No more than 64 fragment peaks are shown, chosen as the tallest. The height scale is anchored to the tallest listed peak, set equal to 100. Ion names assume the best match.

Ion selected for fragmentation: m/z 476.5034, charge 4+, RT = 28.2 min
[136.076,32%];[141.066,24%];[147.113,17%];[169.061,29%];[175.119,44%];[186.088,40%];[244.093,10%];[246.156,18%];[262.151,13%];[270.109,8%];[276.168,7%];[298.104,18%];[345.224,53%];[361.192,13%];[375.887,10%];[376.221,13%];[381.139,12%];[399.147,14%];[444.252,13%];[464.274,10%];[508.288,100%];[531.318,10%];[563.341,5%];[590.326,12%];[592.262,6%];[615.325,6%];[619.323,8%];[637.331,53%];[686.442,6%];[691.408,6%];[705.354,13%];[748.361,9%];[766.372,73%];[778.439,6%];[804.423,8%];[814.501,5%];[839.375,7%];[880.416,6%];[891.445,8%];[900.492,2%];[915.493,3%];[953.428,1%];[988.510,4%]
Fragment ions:
175.119  y1
276.168  y2
464.274  b4
563.341  b5
590.326  y5
691.408  b6
705.354  y6
778.439  b7
804.423  y7
891.445  y8
915.493  b8
988.510  y9
Top candidate: RGLHVQSHPSVDSNLTR 0.99
Modified residues: none; Chemical formula: C79H131N29O26; Calculated mass: 1901.9820 Da; Share of listed intensity explained: 17%; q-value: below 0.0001; From protein: Zinc finger protein GLI2 (Gli2, Q0VGT2); Residues: 991-1007; Order taken from the database: R1-H4, S13-L15

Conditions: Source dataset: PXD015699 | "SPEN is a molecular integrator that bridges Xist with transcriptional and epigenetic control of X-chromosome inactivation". Taxonomy: Mus musculus. Conditions of this sample: material: nuclear extract; extract: GFP-trap immunoprecipitate. The proteins were cleaved with trypsin. Data were collected with HCD fragmentation on Q Exactive HF-X.